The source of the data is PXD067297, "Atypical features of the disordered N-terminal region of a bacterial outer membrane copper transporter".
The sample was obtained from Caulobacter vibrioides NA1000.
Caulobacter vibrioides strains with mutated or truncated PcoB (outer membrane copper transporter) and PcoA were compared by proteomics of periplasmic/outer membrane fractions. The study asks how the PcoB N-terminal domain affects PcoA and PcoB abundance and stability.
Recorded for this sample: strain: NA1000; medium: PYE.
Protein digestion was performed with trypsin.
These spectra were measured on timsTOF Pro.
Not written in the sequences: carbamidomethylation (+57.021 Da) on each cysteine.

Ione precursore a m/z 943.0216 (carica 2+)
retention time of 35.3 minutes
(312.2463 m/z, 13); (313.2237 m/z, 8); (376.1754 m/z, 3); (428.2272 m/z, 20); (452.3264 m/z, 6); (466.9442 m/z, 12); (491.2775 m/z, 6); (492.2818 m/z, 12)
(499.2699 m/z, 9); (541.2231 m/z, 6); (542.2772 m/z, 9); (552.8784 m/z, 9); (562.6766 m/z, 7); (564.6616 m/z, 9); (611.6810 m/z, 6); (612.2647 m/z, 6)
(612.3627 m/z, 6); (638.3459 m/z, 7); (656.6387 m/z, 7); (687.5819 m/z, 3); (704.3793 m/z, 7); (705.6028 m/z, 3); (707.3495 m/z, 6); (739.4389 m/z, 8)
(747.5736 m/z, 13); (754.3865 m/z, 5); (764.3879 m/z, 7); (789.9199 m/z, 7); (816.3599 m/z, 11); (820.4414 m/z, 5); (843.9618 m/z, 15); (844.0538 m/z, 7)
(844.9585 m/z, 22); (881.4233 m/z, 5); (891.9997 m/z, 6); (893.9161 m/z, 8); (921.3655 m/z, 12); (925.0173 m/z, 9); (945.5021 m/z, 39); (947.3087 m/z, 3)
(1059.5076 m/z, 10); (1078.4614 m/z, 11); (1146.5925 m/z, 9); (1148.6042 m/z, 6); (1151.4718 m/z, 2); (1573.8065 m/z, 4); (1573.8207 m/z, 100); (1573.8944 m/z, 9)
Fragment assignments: 491.28 -> y_5; 707.35 -> y_7 +TD; 820.44 -> y_8 +L; 1146.59 -> y_12; 1573.82 -> y_16; 843.96 -> y_17++ +I; 739.44 -> b_7; 428.23 -> int. PAMK
Best candidate: VVIPAMKPGATLTDVGSTK (0.90)
Elemental formula: C83H145N21O26S; Calculated monoisotopic mass: 1884.0390 Da; Mass error: -5.5 ppm; Matched intensity: 33%; Bonds covered: 6 of 18; From protein: prephenate dehydrogenase (CCNA_02307, A0A0H3CA35); Neutral mass: 1884.029 Da; Order taken from the database: P4-K7, P8-T11, T13-D14, V15-K19